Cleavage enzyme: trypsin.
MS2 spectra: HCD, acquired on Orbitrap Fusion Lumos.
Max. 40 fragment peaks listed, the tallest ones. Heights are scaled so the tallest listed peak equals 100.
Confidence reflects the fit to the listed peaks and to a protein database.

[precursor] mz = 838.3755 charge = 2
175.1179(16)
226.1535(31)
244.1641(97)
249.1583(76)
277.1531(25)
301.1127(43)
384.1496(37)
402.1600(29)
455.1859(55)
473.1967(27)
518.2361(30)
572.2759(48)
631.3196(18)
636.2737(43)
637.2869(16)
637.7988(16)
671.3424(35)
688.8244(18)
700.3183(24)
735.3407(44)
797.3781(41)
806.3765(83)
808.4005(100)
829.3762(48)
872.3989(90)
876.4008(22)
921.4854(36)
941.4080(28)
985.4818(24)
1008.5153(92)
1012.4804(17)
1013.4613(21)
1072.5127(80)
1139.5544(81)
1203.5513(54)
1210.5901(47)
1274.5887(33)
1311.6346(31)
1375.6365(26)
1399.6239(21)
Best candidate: DGQTAMSIHVM[+15.9949]QGER
Reliability: 0.99
Modifications: oxidation on M11; Molecular formula: C66H110N22O25S2; Explained intensity: 73%; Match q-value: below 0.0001; Order taken from the database: D1-Q3, M11-E14
Fragment annotation:
y1 175.1179
y5 636.2737
y6 735.3407
y7 872.3989
y8 985.4818
y9 1072.5127
y10 1203.5513
y11 1274.5887
y11++ 637.7988
y12 1375.6365
b3 301.1127
b4 402.1600
b5 473.1967
b9 941.4080
y5-CH4SO 572.2759
y6-CH4SO 671.3424
y7-CH4SO 808.4005
y8-CH4SO 921.4854
y9-CH4SO 1008.5153
y10-CH4SO 1139.5544
y11-CH4SO 1210.5901
y12-CH4SO 1311.6346
b4-H2O 384.1496
b5-H2O 455.1859
prec-CH4SO++ 806.3765
prec-H2O++ 829.3762